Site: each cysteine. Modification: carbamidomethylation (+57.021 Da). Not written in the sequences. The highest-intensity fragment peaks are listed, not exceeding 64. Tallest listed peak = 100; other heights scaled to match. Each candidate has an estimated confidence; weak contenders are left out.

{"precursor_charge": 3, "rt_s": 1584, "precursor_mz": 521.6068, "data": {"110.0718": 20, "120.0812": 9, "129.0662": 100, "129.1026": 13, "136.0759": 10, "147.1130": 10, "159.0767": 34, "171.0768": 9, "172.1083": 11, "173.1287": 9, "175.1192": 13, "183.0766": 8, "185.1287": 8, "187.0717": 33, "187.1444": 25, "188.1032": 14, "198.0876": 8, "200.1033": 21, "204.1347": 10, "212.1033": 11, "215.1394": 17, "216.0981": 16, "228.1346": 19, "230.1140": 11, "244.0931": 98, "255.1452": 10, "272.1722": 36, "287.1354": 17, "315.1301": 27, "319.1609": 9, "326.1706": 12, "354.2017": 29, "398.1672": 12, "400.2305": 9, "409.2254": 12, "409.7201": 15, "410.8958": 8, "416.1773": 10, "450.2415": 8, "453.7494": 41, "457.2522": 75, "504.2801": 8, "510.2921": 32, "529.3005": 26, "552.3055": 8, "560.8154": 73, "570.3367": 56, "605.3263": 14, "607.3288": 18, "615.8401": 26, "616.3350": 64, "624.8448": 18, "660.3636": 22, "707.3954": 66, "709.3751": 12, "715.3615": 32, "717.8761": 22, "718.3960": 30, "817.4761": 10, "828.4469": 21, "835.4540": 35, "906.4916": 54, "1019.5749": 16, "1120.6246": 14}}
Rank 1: GADAQTLAQHLGQPR [99%]
Mods: none; Monoisotopic mass: 1561.7961 Da; Precursor mass error: +1.6 ppm; Matched intensity: 78%; Backbone bonds with an ion: 13 of 14; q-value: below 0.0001; Organism: Photorhabdus laumondii; Order not shown by the fragments: G1-A2
Fragment annotation:
* 175.1192 = y1
* 272.1722 = y2
* 400.2305 = y3
* 457.2522 = y4
* 570.3367 = y5
* 707.3954 = y6
* 354.2017 = y6^2
* 835.4540 = y7
* 906.4916 = y8
* 453.7494 = y8^2
* 1019.5749 = y9
* 510.2921 = y9^2
* 1120.6246 = y10
* 560.8154 = y10^2
* 624.8448 = y11^2
* 660.3636 = y12^2
* 717.8761 = y13^2
* 129.0662 = b2
* 244.0931 = b3
* 315.1301 = b4
* 255.1452 = y2-NH3
* 409.7201 = y7-NH3^2
* 552.3055 = y10-NH3^2
* 615.8401 = y11-H2O^2
* 616.3350 = y11-NH3^2
* 216.0981 = a3
* 287.1354 = a4
* 159.0767 = internal AD-CO
* 172.1083 = internal AQ-CO
* 185.1287 = internal LA
* 187.0717 = internal AD
* 187.1444 = internal TL-CO
* 200.1033 = internal AQ
* 212.1033 = internal QT-H2O
* 215.1394 = internal TL
* 230.1140 = internal QT
* 416.1773 = internal DAQT
* 450.2415 = internal LAQH
* 110.0718 = imm(H)

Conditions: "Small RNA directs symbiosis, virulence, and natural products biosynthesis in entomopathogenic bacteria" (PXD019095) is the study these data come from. The analysed material came from Photorhabdus laumondii. The digestion used trypsin. Spectra from Q Exactive.